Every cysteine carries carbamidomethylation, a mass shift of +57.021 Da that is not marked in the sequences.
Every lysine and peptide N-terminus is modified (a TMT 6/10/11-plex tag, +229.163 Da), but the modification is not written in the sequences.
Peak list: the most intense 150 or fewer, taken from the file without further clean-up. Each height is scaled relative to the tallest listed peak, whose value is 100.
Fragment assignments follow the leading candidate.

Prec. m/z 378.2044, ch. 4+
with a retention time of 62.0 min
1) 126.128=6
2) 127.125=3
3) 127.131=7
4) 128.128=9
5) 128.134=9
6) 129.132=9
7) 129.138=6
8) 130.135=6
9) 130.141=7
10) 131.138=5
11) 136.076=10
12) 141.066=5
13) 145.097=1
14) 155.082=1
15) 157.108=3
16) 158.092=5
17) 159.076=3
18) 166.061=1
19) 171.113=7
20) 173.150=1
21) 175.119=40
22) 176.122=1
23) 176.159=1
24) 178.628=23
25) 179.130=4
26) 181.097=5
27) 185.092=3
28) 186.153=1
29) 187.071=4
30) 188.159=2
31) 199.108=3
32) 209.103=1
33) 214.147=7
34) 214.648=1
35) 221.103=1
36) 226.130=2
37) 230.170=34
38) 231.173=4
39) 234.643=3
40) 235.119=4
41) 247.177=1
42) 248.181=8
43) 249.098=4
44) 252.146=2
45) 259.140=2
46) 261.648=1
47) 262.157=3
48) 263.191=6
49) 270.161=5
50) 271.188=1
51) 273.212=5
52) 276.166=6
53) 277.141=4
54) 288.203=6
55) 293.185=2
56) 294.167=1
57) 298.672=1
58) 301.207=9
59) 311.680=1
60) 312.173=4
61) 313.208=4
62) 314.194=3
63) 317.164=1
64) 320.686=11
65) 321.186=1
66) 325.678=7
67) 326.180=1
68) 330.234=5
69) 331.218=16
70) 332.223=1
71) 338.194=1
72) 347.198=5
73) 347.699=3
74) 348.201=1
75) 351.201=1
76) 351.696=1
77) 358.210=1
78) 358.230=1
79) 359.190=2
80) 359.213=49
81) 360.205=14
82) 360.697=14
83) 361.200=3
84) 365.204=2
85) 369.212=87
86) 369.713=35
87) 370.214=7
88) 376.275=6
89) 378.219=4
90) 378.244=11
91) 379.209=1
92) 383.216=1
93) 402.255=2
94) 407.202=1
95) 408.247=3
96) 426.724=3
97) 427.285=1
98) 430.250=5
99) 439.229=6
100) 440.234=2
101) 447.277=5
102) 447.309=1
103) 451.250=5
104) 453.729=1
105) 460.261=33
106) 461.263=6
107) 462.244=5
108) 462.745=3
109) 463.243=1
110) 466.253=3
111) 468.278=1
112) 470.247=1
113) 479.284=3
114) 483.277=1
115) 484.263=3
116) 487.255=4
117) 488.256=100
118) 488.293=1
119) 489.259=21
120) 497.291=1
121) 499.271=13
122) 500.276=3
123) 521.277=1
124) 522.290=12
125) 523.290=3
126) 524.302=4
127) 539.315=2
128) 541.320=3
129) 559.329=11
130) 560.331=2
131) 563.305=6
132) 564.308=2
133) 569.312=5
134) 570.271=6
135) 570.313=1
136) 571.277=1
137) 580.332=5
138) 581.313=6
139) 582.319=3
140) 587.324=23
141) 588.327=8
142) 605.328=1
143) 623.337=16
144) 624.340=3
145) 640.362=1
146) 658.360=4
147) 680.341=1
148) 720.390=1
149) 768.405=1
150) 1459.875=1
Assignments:
126.13  reporter ion
127.13  reporter ion
127.13  reporter ion
128.13  reporter ion
128.13  reporter ion
129.13  reporter ion
129.14  reporter ion
130.14  reporter ion
130.14  reporter ion
131.14  reporter ion
157.11  y1-H2O
158.09  y1-NH3
159.08  int(AD-CO)
171.11  int(VA)
175.12  y1
176.12  y1 13C
181.10  int(PT-H2O)
187.07  int(AD)
199.11  int(PT)
209.10  int(AH)
226.13  y3-NH3^2+
230.17  cleaved tag
231.17  cleaved tag 13C
234.64  y3^2+
261.65  y4-NH3^2+
270.16  y4^2+
294.17  int(HR)
311.68  y5-H2O^2+
312.17  y5-NH3^2+
313.21  y2-H2O
314.19  y2-NH3
320.69  y5^2+
321.19  y5^2+ 13C
331.22  y2
332.22  y2 13C
359.21  b1
360.21  y6-H2O^2+
360.70  y6-NH3^2+
361.20  y6-NH3^2+ 13C
365.20  int(AHR)
369.21  y6^2+
369.71  y6^2+ 13C
370.21  y6^2+ 13C2
407.20  int(PTAH)
426.72  y7^2+
451.25  y3-NH3
453.73  y8-NH3^2+
460.26  a2
461.26  a2 13C
462.24  y8^2+
462.75  y8^2+ 13C
463.24  y8^2+ 13C2
466.25  int(TAHR)
468.28  y3
470.25  b2-H2O
488.26  b2
489.26  b2 13C
522.29  y4-NH3
523.29  y4-NH3 13C
539.32  y4
559.33  a3
560.33  a3 13C
563.31  int(PTAHR)
564.31  int(PTAHR) 13C
569.31  b3-H2O
570.31  b3-H2O 13C
587.32  b3
588.33  b3 13C
623.34  y5-NH3
624.34  y5-NH3 13C
640.36  y5
658.36  b4
720.39  y6-NH3
Possible sequences:
1) EEVADPTAHRR (prob. 99%)
Calculated mass: 1508.7898 Da
Error: -0.9 ppm
Share of listed intensity explained: 73%
Protein: KN motif and ankyrin repeat domain-containing protein 2 (KANK2, Q63ZY3)
Location: 487-497

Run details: This sample is of Homo sapiens origin. Recorded for this sample: material: lung tissue; clinical group: never-smoker lung adenocarcinoma without EGFR or ALK alteration; extract: tryptic peptides, high-pH reversed-phase fraction, global proteome; fraction: 5. Digestion: trypsin. Tandem mass spectra were obtained on Q Exactive by means of HCD fragmentation.